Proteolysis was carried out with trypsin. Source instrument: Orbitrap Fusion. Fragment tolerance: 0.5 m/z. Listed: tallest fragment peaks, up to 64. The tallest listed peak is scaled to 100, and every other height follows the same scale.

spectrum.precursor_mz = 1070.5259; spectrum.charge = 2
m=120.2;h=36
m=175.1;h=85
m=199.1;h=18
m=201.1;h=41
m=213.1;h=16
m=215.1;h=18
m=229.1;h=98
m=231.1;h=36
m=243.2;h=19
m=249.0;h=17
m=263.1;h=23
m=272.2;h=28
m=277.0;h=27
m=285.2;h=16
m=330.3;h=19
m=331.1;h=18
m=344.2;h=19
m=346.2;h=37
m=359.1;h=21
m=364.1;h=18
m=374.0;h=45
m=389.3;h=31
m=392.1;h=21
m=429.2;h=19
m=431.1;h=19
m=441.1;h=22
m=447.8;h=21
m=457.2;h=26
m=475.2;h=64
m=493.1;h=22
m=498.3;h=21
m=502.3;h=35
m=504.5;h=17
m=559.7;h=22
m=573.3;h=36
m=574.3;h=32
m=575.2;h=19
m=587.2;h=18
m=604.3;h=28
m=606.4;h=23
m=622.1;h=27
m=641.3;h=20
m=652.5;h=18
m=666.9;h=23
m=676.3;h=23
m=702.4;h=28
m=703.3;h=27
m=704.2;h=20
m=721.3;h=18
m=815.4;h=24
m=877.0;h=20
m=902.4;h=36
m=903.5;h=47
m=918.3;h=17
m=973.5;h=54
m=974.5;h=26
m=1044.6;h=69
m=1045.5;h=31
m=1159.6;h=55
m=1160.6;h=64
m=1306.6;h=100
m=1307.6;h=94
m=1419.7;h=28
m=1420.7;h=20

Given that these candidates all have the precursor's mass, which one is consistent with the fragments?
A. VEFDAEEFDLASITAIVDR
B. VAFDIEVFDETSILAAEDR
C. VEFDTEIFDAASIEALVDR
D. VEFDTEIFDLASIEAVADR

Answer: C (VEFDTEIFDAASIEALVDR). The b and y ion matches total 6 for A, 1 for B, 14 for C and 7 for D.

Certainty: 99%
Labelled peaks: 120.2 [immonium F], 175.1 [y_1], 201.1 [a_2], 229.1 [b_2], 272.2 [y_2-H2O], 359.1 [b_3-NH3], 389.3 [y_3], 502.3 [y_4], 573.3 [y_5], 702.4 [y_6], 721.3 [b_6], 815.4 [y_7], 902.4 [y_8], 973.5 [y_9], 974.5 [y_9+i], 1044.6 [y_10], 1045.5 [y_10+i], 1159.6 [y_11], 1306.6 [y_12], 1307.6 [y_12+i], 1419.7 [y_13]